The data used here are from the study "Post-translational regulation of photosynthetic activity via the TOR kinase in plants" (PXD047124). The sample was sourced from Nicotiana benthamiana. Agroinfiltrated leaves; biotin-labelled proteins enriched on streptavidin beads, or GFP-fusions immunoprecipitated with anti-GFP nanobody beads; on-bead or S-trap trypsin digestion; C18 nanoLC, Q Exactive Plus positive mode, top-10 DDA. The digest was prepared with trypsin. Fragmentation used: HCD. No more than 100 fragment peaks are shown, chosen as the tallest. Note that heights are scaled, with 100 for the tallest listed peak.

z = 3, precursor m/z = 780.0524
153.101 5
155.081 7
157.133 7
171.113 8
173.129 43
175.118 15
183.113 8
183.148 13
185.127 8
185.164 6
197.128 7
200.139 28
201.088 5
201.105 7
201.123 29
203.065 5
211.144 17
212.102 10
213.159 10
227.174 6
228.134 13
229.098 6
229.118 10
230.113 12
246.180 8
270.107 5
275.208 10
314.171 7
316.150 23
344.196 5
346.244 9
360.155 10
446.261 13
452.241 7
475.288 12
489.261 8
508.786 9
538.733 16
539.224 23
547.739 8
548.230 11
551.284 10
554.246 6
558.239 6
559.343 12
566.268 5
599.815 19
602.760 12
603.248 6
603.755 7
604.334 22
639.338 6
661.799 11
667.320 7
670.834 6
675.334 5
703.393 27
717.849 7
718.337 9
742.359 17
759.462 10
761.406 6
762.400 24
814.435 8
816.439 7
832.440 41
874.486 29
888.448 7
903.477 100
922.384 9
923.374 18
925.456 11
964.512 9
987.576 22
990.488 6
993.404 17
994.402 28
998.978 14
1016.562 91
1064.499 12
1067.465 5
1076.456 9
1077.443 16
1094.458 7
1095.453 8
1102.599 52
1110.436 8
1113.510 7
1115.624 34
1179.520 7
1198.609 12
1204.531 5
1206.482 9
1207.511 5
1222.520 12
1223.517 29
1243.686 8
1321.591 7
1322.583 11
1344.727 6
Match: LPMFGC(+57.02)TDATQVLAEVEEAKK with an M+1 precursor [0.45]
Matched peaks: 275.21: y(2), 346.24: y(3), 475.29: y(4), 604.33: y(5), 703.39: y(6), 832.44: y(7), 903.48: y(8), 452.24: y(8)++, 1016.56: y(9), 508.79: y(9)++, 1115.62: y(10), 1243.69: y(11), 1344.73: y(12), 816.44: y(15)++, 211.14: b(2), 922.38: b(8), 993.40: b(9), 1094.46: b(10), 1222.52: b(11), 1321.59: b(12), 814.44: y(7)-H2O, 1076.46: b(10)-H2O, 183.15: a(2), 314.17: int LAE, 994.40: b(9) 13C, 1095.45: b(10) 13C, 1223.52: b(11) 13C, 1322.58: b(12) 13C